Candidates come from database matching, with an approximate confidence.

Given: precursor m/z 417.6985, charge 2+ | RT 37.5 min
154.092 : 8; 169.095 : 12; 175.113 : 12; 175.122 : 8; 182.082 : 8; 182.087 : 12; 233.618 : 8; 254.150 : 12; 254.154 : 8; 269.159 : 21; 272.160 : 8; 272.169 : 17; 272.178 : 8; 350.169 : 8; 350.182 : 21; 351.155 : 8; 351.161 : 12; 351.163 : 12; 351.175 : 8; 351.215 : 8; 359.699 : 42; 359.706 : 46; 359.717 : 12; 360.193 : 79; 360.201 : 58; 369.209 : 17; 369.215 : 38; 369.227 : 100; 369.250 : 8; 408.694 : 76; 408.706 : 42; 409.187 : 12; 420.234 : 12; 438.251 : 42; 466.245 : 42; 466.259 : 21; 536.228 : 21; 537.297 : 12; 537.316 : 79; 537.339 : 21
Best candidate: QAVS(ph)PPR - very strong
Mods: phosphorylation on S4; Calculated mass: 833.3797 Da; Precursor mass error: +3.3 ppm; Explained intensity: 38%; Backbone bonds with an ion: 4 of 6; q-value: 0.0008; Protein: Uncharacterized protein (CHLRE_08g375850v5, A0A2K3DHN5); Residues: 189-195; Taxon: Chlamydomonas reinhardtii; Observed mass: 833.382 Da
Labelled peaks: y(1) (175.122), y(5)-H3PO4 2+ (269.159), y(2) (272.169), y(3)-H2O (351.215), y(3) (369.227), precursor-H2O 2+ (408.694), precursor-NH3 2+ (409.187), y(4)-H3PO4 (438.251), y(4) (536.228), y(5)-H3PO4 (537.316)

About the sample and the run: Material from Chlamydomonas reinhardtii was analysed. Protein cleavage by trypsin. The mass spectrometer used for acquisition was TripleTOF 5600.